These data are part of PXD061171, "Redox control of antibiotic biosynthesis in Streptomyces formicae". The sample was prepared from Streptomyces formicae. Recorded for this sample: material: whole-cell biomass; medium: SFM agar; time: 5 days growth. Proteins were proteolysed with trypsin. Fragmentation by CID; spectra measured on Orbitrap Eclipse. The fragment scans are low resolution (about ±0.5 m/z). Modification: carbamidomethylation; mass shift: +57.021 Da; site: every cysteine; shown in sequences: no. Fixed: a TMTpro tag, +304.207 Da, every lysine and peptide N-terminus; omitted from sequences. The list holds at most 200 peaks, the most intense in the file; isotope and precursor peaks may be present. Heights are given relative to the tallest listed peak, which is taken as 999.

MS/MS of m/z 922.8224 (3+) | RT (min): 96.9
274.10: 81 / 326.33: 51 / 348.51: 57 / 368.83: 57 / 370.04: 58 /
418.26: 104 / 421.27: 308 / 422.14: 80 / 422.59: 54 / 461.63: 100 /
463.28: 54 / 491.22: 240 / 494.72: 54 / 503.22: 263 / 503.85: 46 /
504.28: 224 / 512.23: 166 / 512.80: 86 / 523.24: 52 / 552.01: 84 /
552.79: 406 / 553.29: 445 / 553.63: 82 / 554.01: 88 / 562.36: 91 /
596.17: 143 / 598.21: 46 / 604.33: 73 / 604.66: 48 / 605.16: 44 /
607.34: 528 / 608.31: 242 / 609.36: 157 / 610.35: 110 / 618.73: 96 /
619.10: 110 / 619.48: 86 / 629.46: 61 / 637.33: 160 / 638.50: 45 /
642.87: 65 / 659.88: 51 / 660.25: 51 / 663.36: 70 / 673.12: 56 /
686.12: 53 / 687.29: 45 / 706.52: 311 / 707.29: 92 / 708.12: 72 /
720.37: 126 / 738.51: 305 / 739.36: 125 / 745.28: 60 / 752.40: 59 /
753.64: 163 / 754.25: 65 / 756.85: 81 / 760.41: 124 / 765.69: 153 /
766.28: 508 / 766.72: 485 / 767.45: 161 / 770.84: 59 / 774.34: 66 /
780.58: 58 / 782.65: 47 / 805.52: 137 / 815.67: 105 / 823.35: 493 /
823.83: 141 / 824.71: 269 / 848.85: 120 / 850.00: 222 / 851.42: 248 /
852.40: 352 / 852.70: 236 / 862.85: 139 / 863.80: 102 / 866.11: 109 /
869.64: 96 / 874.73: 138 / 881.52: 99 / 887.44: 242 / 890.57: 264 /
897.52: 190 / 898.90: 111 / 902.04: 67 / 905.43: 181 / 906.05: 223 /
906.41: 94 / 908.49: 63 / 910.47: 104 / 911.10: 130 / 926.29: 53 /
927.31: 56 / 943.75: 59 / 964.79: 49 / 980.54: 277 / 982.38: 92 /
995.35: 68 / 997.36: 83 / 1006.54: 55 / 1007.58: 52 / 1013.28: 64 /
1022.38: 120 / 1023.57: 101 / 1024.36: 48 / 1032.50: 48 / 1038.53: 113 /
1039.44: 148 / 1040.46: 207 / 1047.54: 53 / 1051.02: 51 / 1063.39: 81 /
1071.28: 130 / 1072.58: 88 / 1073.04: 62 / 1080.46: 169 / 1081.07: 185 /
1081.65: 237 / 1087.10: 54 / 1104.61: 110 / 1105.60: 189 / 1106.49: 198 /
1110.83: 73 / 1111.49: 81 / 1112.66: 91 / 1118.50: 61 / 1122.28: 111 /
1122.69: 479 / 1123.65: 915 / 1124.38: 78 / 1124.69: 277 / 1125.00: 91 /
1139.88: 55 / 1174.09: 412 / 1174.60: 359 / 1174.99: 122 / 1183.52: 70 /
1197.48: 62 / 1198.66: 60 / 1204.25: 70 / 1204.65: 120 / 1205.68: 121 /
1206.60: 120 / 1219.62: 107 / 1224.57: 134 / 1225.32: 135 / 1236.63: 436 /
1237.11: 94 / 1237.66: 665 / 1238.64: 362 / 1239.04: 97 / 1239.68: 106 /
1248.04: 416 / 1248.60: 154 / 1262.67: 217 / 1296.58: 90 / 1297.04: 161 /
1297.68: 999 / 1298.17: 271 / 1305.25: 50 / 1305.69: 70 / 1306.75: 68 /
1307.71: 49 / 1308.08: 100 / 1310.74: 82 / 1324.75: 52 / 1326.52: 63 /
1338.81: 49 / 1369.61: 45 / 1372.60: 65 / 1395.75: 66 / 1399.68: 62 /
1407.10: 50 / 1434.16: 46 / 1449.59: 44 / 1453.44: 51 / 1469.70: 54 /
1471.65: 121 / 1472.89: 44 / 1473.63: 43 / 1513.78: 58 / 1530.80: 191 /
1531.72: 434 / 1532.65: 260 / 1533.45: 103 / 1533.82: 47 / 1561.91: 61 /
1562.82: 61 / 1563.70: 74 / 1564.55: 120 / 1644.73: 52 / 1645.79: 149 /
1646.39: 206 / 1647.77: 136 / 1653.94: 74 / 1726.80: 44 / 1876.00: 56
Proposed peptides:
  NFATLATVNPDGGPQSSVVWFVR [0.99]
Molecular formula: C120[13C]7H193N31[15N]2O36 | Calculated mass: 2765.4462 Da | Mass error: -0.3 ppm | Intensity explained: 22% | Bonds covered: 14 of 22 | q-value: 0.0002 | Source protein: Putative oxidoreductase (KY5_6139, A0A291QI11) | Protein positions: 19-41 | Organism: Streptomyces formicae | Measured neutral mass: 2765.445 Da
Peak identities: y2 (274.10), y3 (421.27), y3 isotope (422.14), y4 (607.34), y4 isotope (608.31), b3 (637.33), b3 isotope (638.50), y12++ (659.88), y5 (706.52), b4 (738.51), b4 isotope (739.36), b12++ (753.64), y14++ (766.28), y6 (805.52), y15++ (823.35), b5 (851.42), b19++ (1081.07), b8-H2O (1104.61), b8 (1122.69), b20++ (1174.09), y22++ (1174.60), y10 (1204.65), b9 (1236.63), y14-NH3 (1513.78), y14 (1530.80)